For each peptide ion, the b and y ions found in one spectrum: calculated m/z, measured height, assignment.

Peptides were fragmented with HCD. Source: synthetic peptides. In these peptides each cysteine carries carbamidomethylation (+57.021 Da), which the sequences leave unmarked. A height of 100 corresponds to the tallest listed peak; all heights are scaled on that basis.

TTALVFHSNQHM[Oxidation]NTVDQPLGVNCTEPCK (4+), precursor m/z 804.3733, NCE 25
147.113[2] y1
203.103[3] b2
274.140[1] b3
307.143[2] y2
387.224[1] b4
397.662[1] y6^2
404.196[25] y3
454.684[6] y7^2
486.292[1] b5
504.218[2] y8^2
532.729[4] y9^2
533.239[4] y4
533.584[1] b14^3
589.271[1] y10^2
604.949[4] b16^3
634.286[7] y5
637.797[18] y11^2
647.635[11] b17^3
679.986[5] b18^3
692.327[1] b12^2
736.688[4] b20^3
769.711[1] b21^3
794.317[10] y6
799.873[5] b14^2
849.407[7] b15^2
861.069[5] b23^3
906.920[17] b16^2
908.360[28] y7
916.419[2] y16^2
970.950[100] b17^2
1007.428[6] y8
1019.476[2] b18^2
1064.450[37] y9
1076.018[9] b19^2
1104.529[19] b20^2
1154.063[5] b21^2
1177.534[3] y10
1211.084[3] b22^2
1274.587[4] y11

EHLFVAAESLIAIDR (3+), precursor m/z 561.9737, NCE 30
175.119[13] y1
237.637[1] y4^2
267.109[5] b2
290.146[6] y2
294.179[9] y5^2
349.187[2] b6^2
350.721[1] y6^2
380.193[6] b3
384.706[6] b7^2
394.237[1] y7^2
403.230[33] y3
449.227[7] b8^2
458.759[1] y8^2
474.267[100] y4
492.743[8] b9^2
527.261[7] b4
549.285[1] b10^2
587.351[89] y5
605.827[1] b11^2
626.330[14] b5
697.367[23] b6
700.435[13] y6
709.406[1] y13^2
768.404[18] b7
787.467[17] y7
897.446[11] b8
916.510[4] y8
984.479[15] b9
987.547[2] y9
1058.584[1] y10
1097.563[4] b10
1210.647[1] b11

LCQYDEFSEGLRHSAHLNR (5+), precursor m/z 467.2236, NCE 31
175.119[9] y1
270.156[13] y4^2
274.122[24] b2
289.162[4] y2
349.191[5] y6^2
387.551[15] y10^3
402.181[27] b3
402.246[17] y3
417.720[5] y7^2
430.566[15] y11^3
459.576[100] y12^3
495.771[7] y8^2
508.599[46] y13^3
539.305[18] y4
551.613[9] y14^3
552.313[5] y9^2
565.244[11] b4
580.823[46] y10^2
589.956[5] y15^3
610.342[8] y5
645.345[30] y11^2
680.271[7] b5
688.861[62] y12^2
697.374[6] y6
762.395[7] y13^2
809.313[3] b6
834.433[4] y7

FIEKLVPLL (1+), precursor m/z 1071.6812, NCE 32
261.160[21] b2
342.239[11] y3
390.202[22] b3
518.297[31] b4
631.381[89] b5
730.450[100] b6
827.503[4] b7
940.587[4] b8

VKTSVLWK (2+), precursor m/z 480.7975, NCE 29
147.113[11] y1
228.171[19] b2
329.218[3] b3
333.192[21] y2
416.250[1] b4
431.263[31] y7^2
446.276[8] y3
515.319[1] b5
545.345[4] y4
628.403[3] b6
632.377[15] y5
733.424[100] y6
814.482[2] b7
861.519[11] y7

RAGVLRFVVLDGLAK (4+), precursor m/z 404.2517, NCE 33
147.113[72] y1
218.150[52] y2
285.167[8] b3
327.214[60] b6^2
331.234[8] y3
388.255[37] y4
400.748[51] b7^2
450.282[94] b8^2
499.817[100] b9^2
503.282[58] y5
556.359[8] b10^2
616.366[17] y6

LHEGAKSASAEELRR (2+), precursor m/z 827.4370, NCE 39
175.119[56] y1
251.150[100] b2
331.220[2] y2
380.193[40] b3
437.214[14] b4
444.304[9] y3
508.251[15] b5
573.347[6] y4
573.815[4] y10^2
636.346[6] b6
637.844[26] y12^2
702.365[26] y13^2
723.378[3] b7
740.381[4] b14^2
770.895[29] y14^2
794.416[3] b8
860.458[6] y7
931.496[5] y8
1018.528[13] y9
1146.623[6] y10
1210.570[3] b12
1403.724[8] y13
1479.755[6] b14

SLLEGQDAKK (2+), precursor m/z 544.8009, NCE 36
147.113[44] y1
201.123[98] b2
275.208[18] y2
314.207[18] b3
346.245[27] y3
444.743[24] y8^2
461.272[14] y4
500.271[10] b5
501.285[9] y9^2
589.330[5] y5
646.352[89] y6
743.357[3] b7
775.394[100] y7
888.479[92] y8
942.489[3] b9

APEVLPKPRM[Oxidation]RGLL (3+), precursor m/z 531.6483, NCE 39
132.102[5] y1
169.097[49] b2
245.186[1] y2
298.140[31] b3
397.208[8] b4
429.753[4] y7^2
458.309[4] y4
493.800[2] y8^2
494.801[1] b9^2
542.326[82] y9^2
598.868[50] y10^2
605.344[2] y5
648.403[96] y11^2
712.924[100] y12^2
761.445[11] y6
761.450[11] y13^2
858.498[2] y7
1083.646[1] y9

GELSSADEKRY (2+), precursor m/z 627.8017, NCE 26
182.081[1] y1
187.071[33] b2
300.155[21] b3
338.182[8] y2
387.187[14] b4
434.712[9] y7^2
466.277[18] y3
474.219[3] b5
478.228[51] y8^2
534.770[100] y9^2
537.265[16] b10^2
545.257[3] b6
595.320[14] y4
599.291[8] y10^2
660.284[4] b7
710.347[25] y5
781.384[27] y6
789.326[5] b8
868.416[48] y7
917.421[1] b9
955.448[74] y8
1068.532[18] y9

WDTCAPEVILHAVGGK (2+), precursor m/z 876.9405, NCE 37
147.113[22] y1
204.134[25] y2
261.156[65] y3
302.114[84] b2
360.224[49] y4
403.161[26] b3
431.261[50] y5
560.330[15] y11^2
568.320[88] y6
681.404[59] y7
794.488[24] y8
893.557[23] y9
1119.652[100] y11
1190.689[22] y12

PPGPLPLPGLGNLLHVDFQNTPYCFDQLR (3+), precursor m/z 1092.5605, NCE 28
175.119[16] y1
252.134[7] b3
416.262[36] y3
462.271[16] b5
531.289[7] y4
672.408[17] b7
678.357[6] y5
737.432[100] b15^2
786.967[66] b16^2
838.388[9] y6
844.480[71] b17^2
918.014[24] b18^2
970.441[41] y15^2
982.044[34] b19^2
1039.065[18] b20^2
1089.589[50] b21^2
1098.504[78] y8
1110.631[14] b12
1199.551[17] y9
1223.715[12] b13
1302.637[17] y22^2
1313.594[26] y10
1336.799[35] b14
1407.705[9] y24^2
1430.710[10] b26^2
1441.653[17] y11
1588.721[11] y12
1703.748[26] y13
1802.817[9] y14

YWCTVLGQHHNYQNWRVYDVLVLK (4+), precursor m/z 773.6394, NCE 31
147.113[32] y1
260.197[37] y2
350.150[58] b2
359.265[7] y3
510.181[10] b3
571.418[13] y5
695.366[8] y16^3
757.059[17] y18^3
794.754[22] y19^3
827.776[18] y20^3
861.459[41] y21^3
905.486[8] y14^2
914.803[100] y22^3
974.015[9] y15^2
976.829[6] y23^3
1042.545[6] y16^2
1135.085[10] y18^2
1191.627[7] y19^2

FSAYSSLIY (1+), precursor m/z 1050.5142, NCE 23
235.108[1] b2
295.165[4] y2
306.145[3] b3
408.249[1] y3
469.208[9] b4
495.281[3] y4
556.240[12] b5
582.313[10] y5
643.272[15] b6
745.377[8] y6
756.356[100] b7
816.414[3] y7
869.440[99] b8